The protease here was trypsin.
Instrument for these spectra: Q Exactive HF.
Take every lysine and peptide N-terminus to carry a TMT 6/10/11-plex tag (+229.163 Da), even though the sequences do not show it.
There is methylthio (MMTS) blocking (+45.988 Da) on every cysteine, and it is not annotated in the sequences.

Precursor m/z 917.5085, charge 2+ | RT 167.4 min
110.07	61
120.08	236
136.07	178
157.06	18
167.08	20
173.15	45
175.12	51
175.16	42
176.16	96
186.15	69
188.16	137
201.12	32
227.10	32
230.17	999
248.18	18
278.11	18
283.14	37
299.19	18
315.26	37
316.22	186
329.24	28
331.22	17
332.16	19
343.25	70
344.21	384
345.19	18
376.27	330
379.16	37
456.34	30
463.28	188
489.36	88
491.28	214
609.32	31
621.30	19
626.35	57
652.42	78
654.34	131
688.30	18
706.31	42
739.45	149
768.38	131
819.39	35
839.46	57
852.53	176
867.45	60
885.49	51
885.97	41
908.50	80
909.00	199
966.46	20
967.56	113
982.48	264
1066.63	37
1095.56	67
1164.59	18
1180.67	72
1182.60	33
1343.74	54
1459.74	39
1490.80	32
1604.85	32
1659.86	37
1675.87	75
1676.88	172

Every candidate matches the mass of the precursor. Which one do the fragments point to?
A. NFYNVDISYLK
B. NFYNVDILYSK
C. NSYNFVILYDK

Final answer: A, NFYNVDISYLK.

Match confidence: 99%
Fragment annotation: 230.17 [tag ion], 344.21 [b1], 376.27 [y1], 982.48 [b6], 120.08 [immonium F], 491.28 [b2], 909.00 [precursor-NH3++], 463.28 [a2], 316.22 [a1], 136.07 [immonium Y], 852.53 [y5], 739.45 [y4], 654.34 [b3], 768.38 [b4], 967.56 [y6], 489.36 [y2], 908.50 [precursor-H2O++], 652.42 [y3], 1180.67 [y8], 1095.56 [b7], 867.45 [b5], 626.35 [a3], 839.46 [a5], 1343.74 [y9], 1066.63 [y7], 1182.60 [b8], 1490.80 [y10], 201.12 [int. IS], 278.11 [int. YN], 1164.59 [b8-H2O]